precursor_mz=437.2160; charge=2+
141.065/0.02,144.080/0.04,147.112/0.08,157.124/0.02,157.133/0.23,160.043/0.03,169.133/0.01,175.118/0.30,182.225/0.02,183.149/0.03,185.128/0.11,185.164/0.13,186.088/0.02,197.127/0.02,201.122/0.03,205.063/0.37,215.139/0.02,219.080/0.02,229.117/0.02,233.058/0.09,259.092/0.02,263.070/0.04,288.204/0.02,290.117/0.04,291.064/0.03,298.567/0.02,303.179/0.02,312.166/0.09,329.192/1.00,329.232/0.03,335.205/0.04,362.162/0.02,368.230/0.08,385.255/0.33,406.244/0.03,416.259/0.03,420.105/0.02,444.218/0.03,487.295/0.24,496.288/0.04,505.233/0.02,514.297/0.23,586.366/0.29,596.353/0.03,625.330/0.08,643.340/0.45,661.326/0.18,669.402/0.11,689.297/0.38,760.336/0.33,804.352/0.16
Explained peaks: [(157.133, "a2"), (175.118, "y1"), (185.128, "b2"), (186.088, "int AGG"), (312.166, "y3-NH3"), (329.192, "y3"), (444.218, "y4"), (689.297, "y7"), (760.336, "y8")]
Sequences that fit:
* IAGGMDPGR (confidence 0.98)
Error: +0.0 ppm
Matched intensity: 41%
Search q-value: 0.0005
Protein's organism: Bdellovibrio bacteriovorus
Neutral mass: 872.417 Da
Stretches of unproven order: G3-M5, P7-G8

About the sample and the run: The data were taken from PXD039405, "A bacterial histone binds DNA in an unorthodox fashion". Sample conditions: organism: Bdellovibrio bacteriovorus; material: cells; extract: whole cell extract; method: Q Exactive, HCD, 120 min gradient. The proteins underwent trypsin digestion. Fragmentation technique: HCD.